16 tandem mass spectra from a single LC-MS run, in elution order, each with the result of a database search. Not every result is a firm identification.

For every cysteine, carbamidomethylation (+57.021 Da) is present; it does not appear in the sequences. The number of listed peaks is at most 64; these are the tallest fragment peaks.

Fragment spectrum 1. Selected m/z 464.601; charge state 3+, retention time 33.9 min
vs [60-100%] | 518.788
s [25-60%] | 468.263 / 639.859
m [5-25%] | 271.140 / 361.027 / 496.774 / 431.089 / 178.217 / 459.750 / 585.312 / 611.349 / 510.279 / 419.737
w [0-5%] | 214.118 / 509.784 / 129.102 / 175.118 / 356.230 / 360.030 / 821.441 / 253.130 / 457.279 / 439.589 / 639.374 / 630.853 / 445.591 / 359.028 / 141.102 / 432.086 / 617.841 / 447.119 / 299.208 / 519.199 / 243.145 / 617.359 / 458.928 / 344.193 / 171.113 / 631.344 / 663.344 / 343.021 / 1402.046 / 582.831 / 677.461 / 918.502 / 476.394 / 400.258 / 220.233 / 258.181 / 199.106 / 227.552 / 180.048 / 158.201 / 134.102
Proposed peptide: LK[GG]TPPRPQGQR
Assignment confidence: near certain
Protein: E3 ubiquitin-protein ligase RNF5 (RNF5, Q99942) | Protein positions: 92-102 | Measured neutral mass: 1390.781 Da
Ions assigned: 518.788 = y9²⁺ | 468.263 = y8²⁺ | 639.859 = y10²⁺ | 459.750 = y8-NH3²⁺ | 585.312 = y5 | 510.279 = y9-NH3²⁺ | 419.737 = y7²⁺ | 509.784 = y9-H2O²⁺ | 175.118 = y1 | 356.230 = b2 | 821.441 = y7-NH3 | 457.279 = b3 | 630.853 = y10-H2O²⁺ | 458.928 = p-NH3³⁺ | 344.193 = internal K[GG]T | 171.113 = internal TP-CO | 631.344 = y10-NH3²⁺ | 199.106 = internal TP

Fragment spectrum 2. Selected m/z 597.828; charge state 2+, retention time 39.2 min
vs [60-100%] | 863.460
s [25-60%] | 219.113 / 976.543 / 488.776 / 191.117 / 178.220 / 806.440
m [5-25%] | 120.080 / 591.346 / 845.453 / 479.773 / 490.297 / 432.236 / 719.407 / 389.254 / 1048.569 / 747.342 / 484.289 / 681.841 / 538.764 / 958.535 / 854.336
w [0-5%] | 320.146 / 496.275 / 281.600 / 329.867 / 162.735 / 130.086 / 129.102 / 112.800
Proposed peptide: FAIGSQTTK[GG]K
Assignment confidence: very likely
Competing matches: FAIGSQTTKK[GG], long shot
Protein: PEST proteolytic signal-containing nuclear protein (PCNP, Q8WW12) | Protein positions: 73-82 | Measured neutral mass: 1193.641 Da | Peptide ends: one end was not made by the enzyme
Ions assigned, taking the likeliest candidate: 863.460 = y7 | 219.113 = b2 | 976.543 = y8 | 488.776 = y8²⁺ | 191.117 = a2 | 806.440 = y6 | 120.080 = imm(F) | 591.346 = y4 | 845.453 = y7-H2O | 479.773 = y8-H2O²⁺ | 490.297 = y3 | 432.236 = y7²⁺ | 719.407 = y5 | 389.254 = y2 | 958.535 = y8-H2O | 130.086 = y1-NH3 | 129.102 = y1-H2O

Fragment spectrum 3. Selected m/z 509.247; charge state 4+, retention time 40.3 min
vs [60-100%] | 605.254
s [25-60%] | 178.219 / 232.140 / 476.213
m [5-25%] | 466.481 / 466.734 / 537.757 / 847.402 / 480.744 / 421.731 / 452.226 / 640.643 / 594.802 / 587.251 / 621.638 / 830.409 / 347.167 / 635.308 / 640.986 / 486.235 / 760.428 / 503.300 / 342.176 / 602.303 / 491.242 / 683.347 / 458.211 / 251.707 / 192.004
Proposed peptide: no reliable match
Measured neutral mass: 2032.959 Da

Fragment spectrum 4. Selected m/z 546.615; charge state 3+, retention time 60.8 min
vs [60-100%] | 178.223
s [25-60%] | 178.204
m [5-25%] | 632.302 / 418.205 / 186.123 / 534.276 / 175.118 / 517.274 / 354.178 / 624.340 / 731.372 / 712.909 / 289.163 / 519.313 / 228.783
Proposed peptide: SQK[GG]FTLSVDVEGGR picked at isotope +1
Assignment confidence: very likely
Protein: Phosphatidylinositol 3,4,5-trisphosphate 5-phosphatase 2 (INPPL1, O15357) | Protein positions: 329-342 | Measured neutral mass: 1636.823 Da (M+1 peak)
Ions assigned: 632.302 = y6 | 418.205 = y4 | 175.118 = y1 | 517.274 = y5 | 731.372 = y7 | 289.163 = y3

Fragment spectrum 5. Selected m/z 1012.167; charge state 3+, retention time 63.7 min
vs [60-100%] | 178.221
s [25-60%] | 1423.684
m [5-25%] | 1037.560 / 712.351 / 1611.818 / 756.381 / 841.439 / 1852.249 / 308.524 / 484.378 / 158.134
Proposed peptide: AKDTSSEEVNLSHIVPCEPVPEEK[GG]PK picked at isotope +1
Assignment confidence: toss-up
Competing matches: AKDTSSEEVNLSHIVPCEPVPEEKPK[GG] picked at isotope +1, long shot
Measured neutral mass: 3033.479 Da (M+1 peak)
Ions assigned, taking the likeliest candidate: 1423.684 = y11 | 1037.560 = y8 | 712.351 = y11²⁺ | 841.439 = y6

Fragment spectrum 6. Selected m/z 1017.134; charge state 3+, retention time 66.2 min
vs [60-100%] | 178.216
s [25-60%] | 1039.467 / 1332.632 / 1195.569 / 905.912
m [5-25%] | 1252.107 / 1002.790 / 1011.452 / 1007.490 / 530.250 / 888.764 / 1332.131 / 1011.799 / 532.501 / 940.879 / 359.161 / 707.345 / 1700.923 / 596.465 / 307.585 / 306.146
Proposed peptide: N[Deamidated]GDVCISILHEPGEDK[GG]YGYEKPEER
Assignment confidence: very likely
Protein: Ubiquitin-conjugating enzyme E2 G1 (UBE2G1, P62253) | Protein positions: 86-110 | Measured neutral mass: 3048.380 Da
Ions assigned: 1332.632 = y21²⁺+i | 1195.569 = y19²⁺ | 905.912 = y14²⁺ | 1252.107 = y20²⁺ | 1011.452 = p-NH3³⁺ | 1007.490 = y8 | 530.250 = y4 | 1332.131 = y21²⁺

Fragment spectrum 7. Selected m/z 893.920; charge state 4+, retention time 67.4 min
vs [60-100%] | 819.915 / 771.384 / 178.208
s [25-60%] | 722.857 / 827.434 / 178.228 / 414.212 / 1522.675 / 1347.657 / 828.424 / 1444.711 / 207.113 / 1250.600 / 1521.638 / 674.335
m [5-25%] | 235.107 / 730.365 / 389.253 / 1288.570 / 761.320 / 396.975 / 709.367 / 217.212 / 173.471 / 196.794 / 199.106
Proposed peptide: AYYNPGNPHNVYMPTSQPPPPPYYPPEDK[GG]K
Assignment confidence: likely
Competing matches: AYYNPGNPHNVYMPTSQPPPPPYYPPEDKK[GG], long shot
Protein: WW domain-binding protein 2 (WBP2, Q969T9) | Protein positions: 230-259 | Measured neutral mass: 3571.651 Da
Ions assigned, taking the likeliest candidate: 819.915 = y13²⁺ | 771.384 = y12²⁺ | 722.857 = y11²⁺ | 827.434 = y6 | 414.212 = y6²⁺ | 1347.657 = y10 | 1444.711 = y11 | 207.113 = a2 | 1250.600 = y9 | 1521.638 = b13 | 674.335 = y10²⁺ | 235.107 = b2 | 730.365 = y5 | 389.253 = y2 | 761.320 = b13²⁺ | 199.106 = internal PT

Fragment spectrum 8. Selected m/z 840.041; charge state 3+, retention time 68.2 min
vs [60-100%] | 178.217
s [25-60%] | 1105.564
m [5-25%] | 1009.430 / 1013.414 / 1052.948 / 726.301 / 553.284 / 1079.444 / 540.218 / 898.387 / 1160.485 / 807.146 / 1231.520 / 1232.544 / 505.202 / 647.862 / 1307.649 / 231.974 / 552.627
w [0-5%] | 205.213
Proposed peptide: MMQEQMTGAAMAMPADTNK[GG]AFK picked at isotope +1
Assignment confidence: toss-up
Measured neutral mass: 2517.101 Da (M+1 peak)
Ions assigned: 1105.564 = y9 | 553.284 = y9²⁺ | 1079.444 = b10 | 1307.649 = y11

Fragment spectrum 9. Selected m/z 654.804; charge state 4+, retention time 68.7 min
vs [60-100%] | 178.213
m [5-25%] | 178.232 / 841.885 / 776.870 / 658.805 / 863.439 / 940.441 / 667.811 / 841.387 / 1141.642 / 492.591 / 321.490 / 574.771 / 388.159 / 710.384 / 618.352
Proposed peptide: NK[GG]SFGSAQEFAWAHDSSEYAIR picked at isotope +1
Assignment confidence: toss-up
Measured neutral mass: 2615.187 Da (M+1 peak)
Ions assigned: 841.885 = y14²⁺+i | 776.870 = y13²⁺ | 658.805 = y11-H2O²⁺ | 940.441 = y8 | 667.811 = y11²⁺ | 841.387 = y14²⁺ | 574.771 = y10²⁺

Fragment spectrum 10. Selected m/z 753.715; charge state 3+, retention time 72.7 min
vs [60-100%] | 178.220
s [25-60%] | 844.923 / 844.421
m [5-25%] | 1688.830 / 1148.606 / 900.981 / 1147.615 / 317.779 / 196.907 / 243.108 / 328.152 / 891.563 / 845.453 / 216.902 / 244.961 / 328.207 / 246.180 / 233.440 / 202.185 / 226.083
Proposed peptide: NQTNLPTENVDK[GG]MNLWVK picked at isotope +1
Assignment confidence: very likely
Protein: TRPM8 channel-associated factor 1 (TCAF1, Q9Y4C2) | Protein positions: 854-871 | Measured neutral mass: 2258.123 Da (M+1 peak)
Ions assigned: 844.923 = y13²⁺+i | 844.421 = y13²⁺ | 900.981 = y14²⁺ | 1147.615 = y8 | 243.108 = b2 | 328.152 = internal PTE | 246.180 = y2 | 226.083 = b2-NH3

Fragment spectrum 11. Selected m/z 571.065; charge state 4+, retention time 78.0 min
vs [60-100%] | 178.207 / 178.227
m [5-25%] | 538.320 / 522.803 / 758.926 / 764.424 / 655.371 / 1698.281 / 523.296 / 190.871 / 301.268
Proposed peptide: LPVIDPESGNTLYILTHK[GG]R picked at isotope +1
Assignment confidence: toss-up
Measured neutral mass: 2280.231 Da (M+1 peak)
Ions assigned: 538.320 = b5 | 522.803 = y7²⁺ | 758.926 = y12²⁺ | 764.424 = b7 | 655.371 = y4

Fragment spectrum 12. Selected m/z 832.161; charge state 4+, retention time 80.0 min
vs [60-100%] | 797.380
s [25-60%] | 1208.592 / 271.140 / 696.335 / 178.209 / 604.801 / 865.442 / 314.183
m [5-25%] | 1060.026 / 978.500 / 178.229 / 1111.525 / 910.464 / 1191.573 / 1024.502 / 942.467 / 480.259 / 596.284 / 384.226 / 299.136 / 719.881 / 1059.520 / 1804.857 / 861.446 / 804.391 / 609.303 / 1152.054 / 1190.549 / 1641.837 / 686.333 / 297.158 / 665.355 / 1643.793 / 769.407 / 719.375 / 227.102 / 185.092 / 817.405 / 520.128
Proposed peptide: AK[GG]PEPDILEEEK[GG]IYAYPSNITSETGFR
Assignment confidence: very likely
Protein: Transmembrane protein 192 (TMEM192, Q8IY95) | Protein positions: 200-226 | Measured neutral mass: 3324.615 Da
Ions assigned: 797.380 = y7 | 1208.592 = y11 | 696.335 = y6 | 604.801 = y11²⁺ | 865.442 = b7 | 314.183 = b2 | 1060.026 = b16²⁺+i | 1111.525 = y10 | 910.464 = y8 | 1191.573 = y11-NH3 | 1024.502 = y9 | 942.467 = b14²⁺ | 480.259 = y4 | 596.284 = y11-NH3²⁺ | 299.136 = internal PSN | 1059.520 = b16²⁺ | 804.391 = b12²⁺ | 609.303 = y5 | 686.333 = y12²⁺ | 297.158 = b2-NH3 | 665.355 = internal PEPDIL | 227.102 = internal PE | 185.092 = internal PS

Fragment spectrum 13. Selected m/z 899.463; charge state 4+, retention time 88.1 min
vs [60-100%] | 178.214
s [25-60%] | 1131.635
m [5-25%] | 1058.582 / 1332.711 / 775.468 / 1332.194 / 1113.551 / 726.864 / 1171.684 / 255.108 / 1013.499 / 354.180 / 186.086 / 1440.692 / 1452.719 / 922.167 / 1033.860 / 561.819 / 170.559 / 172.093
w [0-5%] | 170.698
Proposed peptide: GQSVNMTDVN[Deamidated]GQTPLMLSAHK[GG]VIGPEPTGFLLK
Assignment confidence: toss-up
Measured neutral mass: 3593.823 Da
Ions assigned: 1131.635 = y20²⁺ | 1058.582 = y10 | 775.468 = y7 | 1332.194 = y24²⁺ | 255.108 = b3-H2O | 354.180 = b4-H2O | 186.086 = b2

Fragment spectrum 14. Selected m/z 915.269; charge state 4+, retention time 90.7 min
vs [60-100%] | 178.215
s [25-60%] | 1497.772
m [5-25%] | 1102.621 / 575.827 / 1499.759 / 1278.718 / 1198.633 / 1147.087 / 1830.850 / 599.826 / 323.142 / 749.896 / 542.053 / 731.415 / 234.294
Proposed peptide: APAVAVAPTPVQPPIIVAPVATVPAMPQEK[GG]LASSPK picked at isotope +1
Assignment confidence: toss-up
Competing matches: APAVAVAPTPVQPPIIVAPVATVPAMPQEKLASSPK[GG] picked at isotope +1, long shot
Measured neutral mass: 3657.047 Da (M+1 peak)
Ions assigned, taking the likeliest candidate: 1497.772 = y13 | 1102.621 = b12 | 1278.718 = b14-H2O | 1198.633 = y10 | 599.826 = y10²⁺

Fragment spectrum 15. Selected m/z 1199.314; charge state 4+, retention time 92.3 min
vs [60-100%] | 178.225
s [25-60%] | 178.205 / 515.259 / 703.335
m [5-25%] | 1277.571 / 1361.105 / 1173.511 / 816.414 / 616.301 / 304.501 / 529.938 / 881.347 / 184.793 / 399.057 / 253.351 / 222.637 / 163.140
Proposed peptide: EWGNKPSDCVPYK[GG]DEELYDLPAPCTPLSLSCLQLSTPENR picked at isotope +1
Assignment confidence: toss-up
Competing matches: EWGNK[GG]PSDCVPYKDEELYDLPAPCTPLSLSCLQLSTPENR picked at isotope +1, long shot
Measured neutral mass: 4793.227 Da (M+1 peak)
Ions assigned, taking the likeliest candidate: 515.259 = y4 | 703.335 = y6 | 1361.105 = b22²⁺ | 1173.511 = b10 | 816.414 = y7 | 616.301 = y5

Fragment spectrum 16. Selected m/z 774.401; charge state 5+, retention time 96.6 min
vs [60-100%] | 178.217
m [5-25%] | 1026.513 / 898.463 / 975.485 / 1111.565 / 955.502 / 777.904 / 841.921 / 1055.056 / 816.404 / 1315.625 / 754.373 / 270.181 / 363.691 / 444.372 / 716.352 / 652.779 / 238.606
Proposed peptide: QEVKEK[GG]EADFLAQEAQLLEELEASHITEQQLR picked at isotope +1
Assignment confidence: long shot
Competing matches: QEVK[GG]EKEADFLAQEAQLLEELEASHITEQQLR picked at isotope +1, long shot; QNPMATEKLLSLLPEYVVPYM[Oxidation]IHLLAHDPDFTR, long shot
Measured neutral mass: 3866.969 Da (M+1 peak)
Ions assigned, taking the likeliest candidate: 898.463 = y15²⁺ | 1111.565 = y9 | 841.921 = y14²⁺ | 716.352 = b11²⁺

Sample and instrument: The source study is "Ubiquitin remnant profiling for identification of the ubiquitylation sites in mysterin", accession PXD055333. Organism: Homo sapiens. Conditions of this sample: strain: HEK293T; material: cells; extract: K-ε-GG ubiquitin remnant peptide enrichment. Proteins were digested with trypsin. MS instrument: Orbitrap Fusion Lumos | fragmentation: HCD.